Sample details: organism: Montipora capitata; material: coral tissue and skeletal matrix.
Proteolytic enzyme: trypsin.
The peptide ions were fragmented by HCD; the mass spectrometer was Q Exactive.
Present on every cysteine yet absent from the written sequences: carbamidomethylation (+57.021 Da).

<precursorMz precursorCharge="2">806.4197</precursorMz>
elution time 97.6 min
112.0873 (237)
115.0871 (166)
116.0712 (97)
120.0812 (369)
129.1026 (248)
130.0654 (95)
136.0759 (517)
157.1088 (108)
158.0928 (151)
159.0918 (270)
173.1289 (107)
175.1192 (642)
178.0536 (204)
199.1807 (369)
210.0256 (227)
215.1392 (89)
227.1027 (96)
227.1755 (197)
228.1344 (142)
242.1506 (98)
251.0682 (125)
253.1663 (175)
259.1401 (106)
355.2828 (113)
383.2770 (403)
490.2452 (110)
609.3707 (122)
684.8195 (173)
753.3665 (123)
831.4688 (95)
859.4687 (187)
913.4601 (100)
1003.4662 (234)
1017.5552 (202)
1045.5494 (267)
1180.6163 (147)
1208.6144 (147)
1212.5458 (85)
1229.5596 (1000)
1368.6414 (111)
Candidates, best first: {"ILRPESYWYQTR": "99%"}
Mods: none
Molecular formula: C75H110N20O20
Calculated mass: 1610.8205 Da
Mass error: +2.7 ppm
Observed mass: 1610.825 Da
Order taken from the database: P4-E5, S6-Y7, Q10-T11
Ions assigned:
ion	m/z
imm. R-NH3	112.0873
imm. Y	136.0759
y1-H2O	157.1088
y1-NH3	158.0928
imm. W	159.0918
y1	175.1192
a2	199.1807
PE internal	227.1027
b2	227.1755
y2-NH3	259.1401
a3	355.2828
b3	383.2770
b5	609.3707
y10-NH3++	684.8195
y5	753.3665
a7	831.4688
b7	859.4687
y7	1003.4662
a8	1017.5552
b8	1045.5494
a9	1180.6163
b9	1208.6144
y9	1229.5596
y10-NH3	1368.6414